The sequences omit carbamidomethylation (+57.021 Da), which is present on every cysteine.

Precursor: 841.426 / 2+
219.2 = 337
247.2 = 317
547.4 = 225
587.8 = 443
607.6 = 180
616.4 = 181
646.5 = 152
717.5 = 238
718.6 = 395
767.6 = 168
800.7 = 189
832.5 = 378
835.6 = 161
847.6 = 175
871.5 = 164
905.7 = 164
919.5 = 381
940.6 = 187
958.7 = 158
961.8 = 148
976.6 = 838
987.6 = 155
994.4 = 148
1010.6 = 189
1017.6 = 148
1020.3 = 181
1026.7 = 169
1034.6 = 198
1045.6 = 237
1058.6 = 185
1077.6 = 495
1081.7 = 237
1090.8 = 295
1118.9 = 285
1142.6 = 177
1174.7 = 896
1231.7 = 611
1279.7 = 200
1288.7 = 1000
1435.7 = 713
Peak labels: y5+ 547.4 | y6+ 646.5 | y7+ 717.5 | y9+ 919.5 | y10+ 976.6 | y11+ 1077.6 | y12+ 1174.7 | y12++ 587.8 | y13+ 1231.7 | y13++ 616.4 | y14+ 1288.7 | y15+ 1435.7 | y15++ 718.6 | b2+ 247.2 | y13-H2O++ 607.6 | a2+ 219.2
Matches:
1. FVFGGPTGSDAVEASIK: 99%
Modified residues: none; Theoretical neutral mass: 1680.8359 Da; Backbone bonds with an ion: 10 of 16; Observed mass: 1680.837 Da

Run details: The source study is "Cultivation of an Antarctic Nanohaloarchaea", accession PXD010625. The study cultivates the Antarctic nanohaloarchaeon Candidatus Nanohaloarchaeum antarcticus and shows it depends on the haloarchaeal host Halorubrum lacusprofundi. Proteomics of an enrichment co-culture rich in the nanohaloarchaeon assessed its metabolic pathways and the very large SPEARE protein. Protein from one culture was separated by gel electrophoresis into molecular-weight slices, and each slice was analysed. Recorded for this sample: run type: fraction series; organism: Candidatus Nanohaloarchaeum antarcticus with Halorubrum lacusprofundi (enrichment co-culture); material: cells (whole cell protein extract); extract: SDS-PAGE gel slice, in-gel trypsin digest; fraction: gel slice 52-95 kDa. Enzymatic digestion was performed using trypsin. The experiment used Orbitrap Fusion Lumos as its mass spectrometer. The fragment scans are low resolution (about ±0.5 m/z).